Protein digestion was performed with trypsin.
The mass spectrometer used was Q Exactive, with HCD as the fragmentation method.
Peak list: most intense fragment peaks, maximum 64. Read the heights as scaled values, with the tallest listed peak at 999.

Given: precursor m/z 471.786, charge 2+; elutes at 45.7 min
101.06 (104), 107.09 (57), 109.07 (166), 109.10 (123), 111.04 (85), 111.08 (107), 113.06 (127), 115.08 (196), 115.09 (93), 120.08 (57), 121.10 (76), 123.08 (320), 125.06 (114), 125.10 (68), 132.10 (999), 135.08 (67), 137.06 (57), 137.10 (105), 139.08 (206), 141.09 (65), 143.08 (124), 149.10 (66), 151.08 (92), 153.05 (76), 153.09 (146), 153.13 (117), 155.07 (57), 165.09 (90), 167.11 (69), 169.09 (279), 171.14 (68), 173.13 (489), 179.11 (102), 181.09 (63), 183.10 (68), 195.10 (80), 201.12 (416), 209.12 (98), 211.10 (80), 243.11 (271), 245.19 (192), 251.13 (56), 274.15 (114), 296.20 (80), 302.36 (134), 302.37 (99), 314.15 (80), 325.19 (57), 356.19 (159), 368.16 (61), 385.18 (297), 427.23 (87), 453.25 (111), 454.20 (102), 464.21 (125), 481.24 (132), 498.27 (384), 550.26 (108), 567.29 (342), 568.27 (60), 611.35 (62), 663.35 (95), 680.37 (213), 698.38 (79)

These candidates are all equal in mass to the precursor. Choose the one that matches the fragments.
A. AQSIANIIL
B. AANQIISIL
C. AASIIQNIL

Option B.

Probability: 0.99
Annotated peaks:
132.10  y1
245.19  y2
143.08  b2
385.18  b4
498.27  b5
611.35  b6
698.38  b7
368.16  b4-17
481.24  b5-17
680.37  b7-18
115.09  a2
314.15  ANQ internal
356.19  NQI internal
427.23  ANQI internal